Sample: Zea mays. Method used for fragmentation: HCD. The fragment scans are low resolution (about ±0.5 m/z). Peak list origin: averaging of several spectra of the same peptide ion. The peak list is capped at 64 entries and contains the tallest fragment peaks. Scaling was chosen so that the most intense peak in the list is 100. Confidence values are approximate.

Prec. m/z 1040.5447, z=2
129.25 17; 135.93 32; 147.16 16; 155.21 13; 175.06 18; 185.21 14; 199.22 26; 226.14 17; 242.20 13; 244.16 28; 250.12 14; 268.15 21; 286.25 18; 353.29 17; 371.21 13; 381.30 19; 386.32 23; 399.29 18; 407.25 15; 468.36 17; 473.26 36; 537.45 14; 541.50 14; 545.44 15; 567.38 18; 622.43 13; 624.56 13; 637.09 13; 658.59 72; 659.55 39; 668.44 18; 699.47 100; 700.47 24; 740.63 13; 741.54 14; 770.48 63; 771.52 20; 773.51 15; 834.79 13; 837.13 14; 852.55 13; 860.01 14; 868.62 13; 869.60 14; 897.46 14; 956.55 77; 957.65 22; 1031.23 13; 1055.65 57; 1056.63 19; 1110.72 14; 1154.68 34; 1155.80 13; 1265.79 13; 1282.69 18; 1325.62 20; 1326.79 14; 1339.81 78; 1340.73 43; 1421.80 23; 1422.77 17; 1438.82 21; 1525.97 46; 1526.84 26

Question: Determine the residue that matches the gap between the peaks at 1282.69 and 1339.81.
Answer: Difference 57.12, in line with glycine (G) (residue mass 57.02).

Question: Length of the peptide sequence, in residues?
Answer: Its length is 21 residues.

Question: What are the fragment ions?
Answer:
- a2, 129.25
- y1, 175.06
- a3, 226.14
- y4, 386.32
- y5, 473.26
- b6-H2O, 537.45
- b7-H2O, 624.56
- y7, 699.47
- y7 M+1, 700.47
- b8, 741.54
- y8, 770.48
- y8 M+1, 771.52
- y9, 956.55
- y9 M+1, 957.65
- y10, 1055.65
- y10 M+1, 1056.63
- y11, 1154.68
- y11 M+1, 1155.80
- y12, 1282.69
- y13, 1339.81
- y13 M+1, 1340.73
- y14-NH3, 1421.80
- y14-NH3 M+1, 1422.77
- y14, 1438.82
- y15, 1525.97
- y15 M+1, 1526.84

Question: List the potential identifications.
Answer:
1. GVPTSLSVGQVVWAPESPGGR | 99%